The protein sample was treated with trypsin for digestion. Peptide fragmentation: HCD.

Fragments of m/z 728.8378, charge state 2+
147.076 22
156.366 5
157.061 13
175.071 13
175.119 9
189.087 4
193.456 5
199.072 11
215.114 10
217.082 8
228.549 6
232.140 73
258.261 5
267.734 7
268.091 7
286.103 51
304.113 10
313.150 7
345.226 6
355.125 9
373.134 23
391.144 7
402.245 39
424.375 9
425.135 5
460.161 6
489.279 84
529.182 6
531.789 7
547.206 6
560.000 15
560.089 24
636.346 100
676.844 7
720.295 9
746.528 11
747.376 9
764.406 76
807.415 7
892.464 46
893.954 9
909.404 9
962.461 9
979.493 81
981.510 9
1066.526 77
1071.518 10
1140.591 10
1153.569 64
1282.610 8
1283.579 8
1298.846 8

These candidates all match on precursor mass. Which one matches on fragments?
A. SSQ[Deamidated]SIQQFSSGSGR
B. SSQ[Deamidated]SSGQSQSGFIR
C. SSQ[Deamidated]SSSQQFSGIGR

C: SSQ[Deamidated]SSSQQFSGIGR. For the b and y ions, the match counts are 8 for A, 8 for B and 15 for C.

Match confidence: 0.99
Identified fragments: 175.12 [y_1], 232.14 [y_2], 345.23 [y_3], 402.25 [y_4], 489.28 [y_5], 636.35 [y_6], 764.41 [y_7], 892.46 [y_8], 979.49 [y_9], 1066.53 [y_10], 1153.57 [y_11], 1282.61 [y_12], 175.07 [b_2], 304.11 [b_3], 391.14 [b_4], 215.11 [y_2-NH3], 747.38 [y_7-NH3], 962.46 [y_9-NH3], 157.06 [b_2-H2O], 286.10 [b_3-H2O], 373.13 [b_4-H2O], 460.16 [b_5-H2O], 547.21 [b_6-H2O], 147.08 [a_2], 189.09 [internal-SQ[Deamidated]-CO], 199.07 [internal-SQ[Deamidated]-H2O], 217.08 [internal-SQ[Deamidated]]